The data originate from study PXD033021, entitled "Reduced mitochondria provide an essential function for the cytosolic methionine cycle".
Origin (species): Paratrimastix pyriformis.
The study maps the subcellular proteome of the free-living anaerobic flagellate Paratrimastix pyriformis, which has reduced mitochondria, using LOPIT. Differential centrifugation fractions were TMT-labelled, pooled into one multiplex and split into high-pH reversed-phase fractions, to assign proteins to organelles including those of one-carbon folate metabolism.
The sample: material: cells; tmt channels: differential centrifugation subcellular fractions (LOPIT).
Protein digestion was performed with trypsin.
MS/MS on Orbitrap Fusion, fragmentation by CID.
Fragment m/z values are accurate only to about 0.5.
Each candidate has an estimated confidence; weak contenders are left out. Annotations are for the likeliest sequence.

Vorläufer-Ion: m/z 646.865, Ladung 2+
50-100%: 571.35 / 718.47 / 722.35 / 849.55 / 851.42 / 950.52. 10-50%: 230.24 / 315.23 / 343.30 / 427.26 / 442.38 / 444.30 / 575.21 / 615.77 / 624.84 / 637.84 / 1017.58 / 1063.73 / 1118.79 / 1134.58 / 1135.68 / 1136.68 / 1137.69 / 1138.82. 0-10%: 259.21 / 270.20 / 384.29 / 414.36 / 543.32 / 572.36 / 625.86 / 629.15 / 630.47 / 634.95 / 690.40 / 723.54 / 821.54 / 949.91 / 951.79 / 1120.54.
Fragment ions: y2-NH3 at 259.21 | a1 at 315.23 | b1 at 343.30 | a2 at 414.36 | y4-NH3 at 427.26 | b2 at 442.38 | y4 at 444.30 | a3 at 543.32 | b3 at 571.35 | b3 isotope at 572.36 | y5 at 575.21 | precursor-H2O++ at 637.84 | a4 at 690.40 | b4 at 718.47 | y6 at 722.35 | y6 isotope at 723.54 | a5 at 821.54 | b5 at 849.55 | y7 at 851.42 | y8 at 950.52 | b7 at 1017.58 | b8 at 1118.79
Leading candidate: [TMT6plex]-LVEFMPATR
Confidence: confident
Lower-ranked matches: -
Modified residues: a TMT 6/10/11-plex tag on the N-terminus | Formula: C56[13C]4H98N13[15N]O15S | Calculated mass: 1291.7161 Da | Matched intensity: 72% | Backbone bonds with an ion: 7 of 8 | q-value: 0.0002 | From protein: EIF5-mimic protein (PAPYR_8504, A0ABQ8UFZ7) | Location: 223-231 | Organism: Paratrimastix pyriformis | Neutral mass: 1291.715 Da